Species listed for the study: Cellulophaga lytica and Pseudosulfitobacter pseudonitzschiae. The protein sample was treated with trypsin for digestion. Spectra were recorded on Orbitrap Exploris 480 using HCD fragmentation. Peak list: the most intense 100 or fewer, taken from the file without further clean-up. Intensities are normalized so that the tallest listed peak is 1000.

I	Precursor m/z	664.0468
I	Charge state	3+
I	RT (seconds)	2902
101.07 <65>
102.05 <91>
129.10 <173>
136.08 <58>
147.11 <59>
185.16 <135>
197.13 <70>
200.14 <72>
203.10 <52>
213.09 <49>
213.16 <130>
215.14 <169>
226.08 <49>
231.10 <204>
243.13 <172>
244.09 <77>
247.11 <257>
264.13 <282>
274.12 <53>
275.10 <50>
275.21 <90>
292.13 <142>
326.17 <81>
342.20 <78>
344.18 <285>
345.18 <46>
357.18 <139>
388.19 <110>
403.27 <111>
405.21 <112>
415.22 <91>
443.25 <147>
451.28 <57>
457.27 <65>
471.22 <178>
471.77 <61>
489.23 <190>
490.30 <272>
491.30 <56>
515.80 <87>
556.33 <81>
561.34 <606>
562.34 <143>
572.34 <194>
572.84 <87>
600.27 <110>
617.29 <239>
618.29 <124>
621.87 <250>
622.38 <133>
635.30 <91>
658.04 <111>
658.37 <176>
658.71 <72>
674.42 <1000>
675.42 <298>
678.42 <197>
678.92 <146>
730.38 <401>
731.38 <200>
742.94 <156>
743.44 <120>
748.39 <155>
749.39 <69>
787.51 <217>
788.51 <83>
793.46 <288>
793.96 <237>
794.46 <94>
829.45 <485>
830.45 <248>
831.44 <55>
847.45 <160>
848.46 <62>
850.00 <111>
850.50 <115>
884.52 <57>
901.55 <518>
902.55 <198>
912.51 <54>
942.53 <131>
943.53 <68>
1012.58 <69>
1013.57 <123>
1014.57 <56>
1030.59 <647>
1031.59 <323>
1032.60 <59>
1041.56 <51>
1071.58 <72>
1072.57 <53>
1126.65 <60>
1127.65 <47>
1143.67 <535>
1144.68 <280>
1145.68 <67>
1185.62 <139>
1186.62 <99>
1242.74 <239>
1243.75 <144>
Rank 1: QYLTEIVIENILASGAKK, almost certain, 99%
Modifications: none; Chemical formula: C90H152N22O28; Precursor mass error: +2.0 ppm; Intensity explained: 93%; Order not fixed by the main ion series: Q1-Y2, G15-A16
Annotated peaks: y1 at 147.11, y2 at 275.21, y4 at 403.27, y5 at 490.30, y6 at 561.34, y7 at 674.42, y8 at 787.51, y9 at 901.55, y9 2+ at 451.28, y10 at 1030.59, y10 2+ at 515.80, y11 at 1143.67, y11 2+ at 572.34, y12 at 1242.74, y12 2+ at 621.87, y13 2+ at 678.42, y14 2+ at 742.94, y15 2+ at 793.46, y16 2+ at 850.00, b2 at 292.13, b3 at 405.21, b5 at 635.30, b6 at 748.39, b7 at 847.45, y1-H2O at 129.10, y9-NH3 at 884.52, y10-H2O at 1012.58, y10-NH3 at 1013.57, y11-NH3 at 1126.65, b2-H2O at 274.12, b2-NH3 at 275.10, b3-NH3 at 388.19, b4-NH3 at 489.23, b5-H2O at 617.29, b6-H2O at 730.38, b7-H2O at 829.45, b8-H2O at 942.53, b9-H2O at 1071.58, b10-H2O at 1185.62, a1 at 101.07, a2 at 264.13, p-H2O 3+ at 658.04, p-NH3 3+ at 658.37, int(IV-CO) at 185.16, int(LT-H2O) at 197.13, int(AK) at 200.14, int(TE-CO) at 203.10, int(TE-H2O) at 213.09, int(IV) at 213.16, int(LT) at 215.14, int(EN-H2O) at 226.08, int(TE) at 231.10, int(EI) at 243.13, int(EN) at 244.09, int(LTE-H2O) at 326.17, int(EIV) at 342.20, int(LTE) at 344.18, int(IEN) at 357.18, int(TEIV) at 443.25, int(LTEI) at 457.27, Imm-E at 102.05, Imm-Y at 136.08, int(LTE) iso1 at 345.18, y5 iso1 at 491.30, y6 iso1 at 562.34, y11 2+ iso1 at 572.84, y12 2+ iso1 at 622.38, p-NH3 3+ iso1 at 658.71, y7 iso1 at 675.42, y13 2+ iso1 at 678.92, b6-H2O iso1 at 731.38, y14 2+ iso1 at 743.44, b6 iso1 at 749.39, y8 iso1 at 788.51, y15 2+ iso1 at 793.96, y15 2+ iso2 at 794.46, b7-H2O iso1 at 830.45, b7-H2O iso2 at 831.44, b7 iso1 at 848.46, y16 2+ iso1 at 850.50, y9 iso1 at 902.55, b8-H2O iso1 at 943.53, y10-NH3 iso1 at 1014.57, y10 iso1 at 1031.59, y10 iso2 at 1032.60, y11-NH3 iso1 at 1127.65, y11 iso1 at 1144.68, y11 iso2 at 1145.68, b10-H2O iso1 at 1186.62, y12 iso1 at 1243.75